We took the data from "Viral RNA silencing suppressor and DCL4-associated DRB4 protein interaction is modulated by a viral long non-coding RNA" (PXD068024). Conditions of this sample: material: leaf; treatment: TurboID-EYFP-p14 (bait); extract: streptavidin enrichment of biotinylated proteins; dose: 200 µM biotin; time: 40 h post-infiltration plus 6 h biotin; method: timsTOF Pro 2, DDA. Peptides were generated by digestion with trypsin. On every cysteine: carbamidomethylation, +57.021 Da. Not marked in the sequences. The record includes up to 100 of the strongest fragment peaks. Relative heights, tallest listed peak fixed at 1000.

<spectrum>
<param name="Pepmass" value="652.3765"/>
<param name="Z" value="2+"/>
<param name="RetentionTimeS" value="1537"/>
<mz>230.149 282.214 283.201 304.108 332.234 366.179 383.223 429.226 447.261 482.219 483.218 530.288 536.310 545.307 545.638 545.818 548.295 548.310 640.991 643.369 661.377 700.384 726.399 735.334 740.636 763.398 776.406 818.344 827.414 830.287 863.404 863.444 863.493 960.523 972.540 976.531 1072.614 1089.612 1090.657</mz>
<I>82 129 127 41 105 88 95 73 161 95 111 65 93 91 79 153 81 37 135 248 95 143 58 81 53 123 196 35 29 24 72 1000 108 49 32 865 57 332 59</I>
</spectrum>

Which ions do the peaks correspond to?
y(3) +GKK = 332.234, y(4) +N[+0.9840] = 447.261, y(5) +T = 548.310, y(6) +L = 661.377, y(7) +D = 776.406, y(8) +S = 863.444, y(9) +I = 976.531, y(10) +L = 1089.612, y(10)^2 = 545.307, b(6) = 643.369, b(9) +LTN[+0.9840] = 972.540, y(5)-18 = 530.288, y(10)-18^2 = 536.310

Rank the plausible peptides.
TLLISDLTN[+0.9840]GKK
Est. probability: 0.98

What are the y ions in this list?
y3, y4, y5, y6, y7, y8, y9 and y10.

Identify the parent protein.
Glutaredoxin-dependent peroxiredoxin (LOC104222102, A0A1U7VYZ2, Nicotiana sylvestris), residues 91 to 102.

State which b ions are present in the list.
b6 and b9.

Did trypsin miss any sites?
The missed-cleavage count is 1, with no cut after K11.